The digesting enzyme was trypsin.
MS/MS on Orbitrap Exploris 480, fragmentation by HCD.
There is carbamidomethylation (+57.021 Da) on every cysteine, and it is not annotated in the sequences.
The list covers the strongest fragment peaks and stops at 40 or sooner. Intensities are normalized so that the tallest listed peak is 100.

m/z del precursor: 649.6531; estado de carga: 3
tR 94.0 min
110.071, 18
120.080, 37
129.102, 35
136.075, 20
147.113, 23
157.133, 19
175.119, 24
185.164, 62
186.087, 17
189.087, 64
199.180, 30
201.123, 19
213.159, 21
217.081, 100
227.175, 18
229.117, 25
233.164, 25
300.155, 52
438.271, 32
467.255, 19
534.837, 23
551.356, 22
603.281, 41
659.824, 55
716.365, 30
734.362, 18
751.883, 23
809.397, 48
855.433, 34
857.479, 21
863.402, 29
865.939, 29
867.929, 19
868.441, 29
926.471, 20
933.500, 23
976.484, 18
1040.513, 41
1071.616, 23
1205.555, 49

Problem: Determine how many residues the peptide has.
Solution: Peptide length = 17 residues.

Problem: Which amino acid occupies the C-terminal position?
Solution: Arginine, written R.

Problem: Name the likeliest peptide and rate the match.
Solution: SEIDALINDIECGKVDR (99%)

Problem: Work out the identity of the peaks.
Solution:
  175.12 y1
  189.09 a2
  199.18 int. LI-CO
  201.12 int. ID-CO
  217.08 b2
  227.18 int. LI
  229.12 int. ID
  300.16 int. IDA
  603.28 y10²⁺
  659.82 y11²⁺
  716.37 y12²⁺
  734.36 y6
  751.88 y13²⁺
  809.40 y14²⁺
  863.40 y7
  865.94 y15²⁺
  976.48 y8
  1205.56 y10

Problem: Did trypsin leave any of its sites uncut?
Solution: Missed sites: 1, after K14.

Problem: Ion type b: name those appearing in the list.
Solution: b2.